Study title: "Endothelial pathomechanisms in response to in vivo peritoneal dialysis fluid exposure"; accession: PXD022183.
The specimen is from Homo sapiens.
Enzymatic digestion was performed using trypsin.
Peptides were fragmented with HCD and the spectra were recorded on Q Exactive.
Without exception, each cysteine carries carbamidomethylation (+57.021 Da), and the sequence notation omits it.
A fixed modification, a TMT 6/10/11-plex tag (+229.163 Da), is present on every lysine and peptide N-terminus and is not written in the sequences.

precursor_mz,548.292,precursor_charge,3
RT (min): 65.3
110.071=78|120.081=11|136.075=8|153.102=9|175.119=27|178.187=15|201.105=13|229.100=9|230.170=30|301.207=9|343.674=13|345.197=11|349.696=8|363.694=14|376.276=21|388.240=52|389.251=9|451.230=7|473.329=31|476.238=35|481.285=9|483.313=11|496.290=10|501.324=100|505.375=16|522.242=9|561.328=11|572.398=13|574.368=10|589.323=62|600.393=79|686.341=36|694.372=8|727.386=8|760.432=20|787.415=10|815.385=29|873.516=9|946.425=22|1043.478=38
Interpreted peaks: 175.119 [y1 +R] | 389.251 [y3 +IT] | 686.341 [y5 +HC] | 343.674 [y5^2+] | 815.385 [y6 +E] | 946.425 [y7 +M] | 1043.478 [y8 +P] | 522.242 [y8^2+] | 301.207 [b1 +A] | 388.240 [b2 +S] | 501.324 [b3 +L] | 600.393 [b4 +V] | 483.313 [b3-H2O] | 473.329 [a3] | 572.398 [a4] | 201.105 [internal PM-CO] | 229.100 [internal PM] | 110.071 [imm. H] | 230.170 [tag ion]
Rank 1: ASLVPMEHCITR (firm, 99%)
Modified residues: only the fixed ones
Formula: C67[13C]4H120N19[15N]O20S2
Theoretical neutral mass: 1641.8534 Da
Matched intensity: 66%
Bond coverage: 9 of 11
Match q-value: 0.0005
Taxon: Homo sapiens
Order taken from the database: H8-C9, I10-T11